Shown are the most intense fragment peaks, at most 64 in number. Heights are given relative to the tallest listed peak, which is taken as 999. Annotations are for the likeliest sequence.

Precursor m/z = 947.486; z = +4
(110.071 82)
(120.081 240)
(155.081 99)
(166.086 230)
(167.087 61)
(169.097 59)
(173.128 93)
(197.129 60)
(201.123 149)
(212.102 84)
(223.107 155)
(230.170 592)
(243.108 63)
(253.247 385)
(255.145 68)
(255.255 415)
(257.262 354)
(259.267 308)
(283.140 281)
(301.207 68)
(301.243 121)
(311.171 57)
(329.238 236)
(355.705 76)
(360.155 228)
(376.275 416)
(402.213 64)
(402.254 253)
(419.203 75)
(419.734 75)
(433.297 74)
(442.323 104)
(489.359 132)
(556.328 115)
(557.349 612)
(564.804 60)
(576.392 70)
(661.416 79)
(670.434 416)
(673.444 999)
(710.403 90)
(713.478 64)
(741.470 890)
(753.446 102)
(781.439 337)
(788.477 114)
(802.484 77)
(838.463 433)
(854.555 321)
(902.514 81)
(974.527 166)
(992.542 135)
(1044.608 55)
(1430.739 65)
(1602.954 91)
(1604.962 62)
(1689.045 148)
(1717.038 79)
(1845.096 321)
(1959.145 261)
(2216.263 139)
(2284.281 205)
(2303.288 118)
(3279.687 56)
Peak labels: 673.444 (y4) | 230.170 (whole tag) | 838.463 (b8) | 376.275 (y1) | 781.439 (b7) | 283.140 (internal PAN) | 402.254 (b2) | 120.081 (imm. F) | 360.155 (internal PFD) | 974.527 (b10-H2O) | 992.542 (b10) | 489.359 (y2) | 556.328 (b4) | 788.477 (y5) | 753.446 (a7) | 710.403 (b6) | 212.102 (internal GPG) | 902.514 (y6) | 576.392 (y3) | 301.207 (b1)
Shortlist:
1. (+229.16)-ATPGPGAGPGPGAGFPANPFDFSAM(+15.99)SGLLNDPSIK(+229.16), very likely, 90%
Theoretical neutral mass: 3785.9129 Da
Bonds covered: 13 of 34
Protein match: STI1/HOP DP domain-containing protein (KIW84_056463, A0A9D4X3A9)
Location: 31-65
Protein's organism: Pisum sativum
Observed mass: 3785.915 Da
Order not fixed by the main ion series: P3-G4, P5-G6, P9-G10, P11-L29

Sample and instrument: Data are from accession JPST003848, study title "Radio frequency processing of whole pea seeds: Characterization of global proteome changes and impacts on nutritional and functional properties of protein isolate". Taxon: Lathyrus oleraceus subsp. oleraceus. Sample conditions: material: seed protein isolate. The proteins had been digested by trypsin. Which instrument? Q Exactive.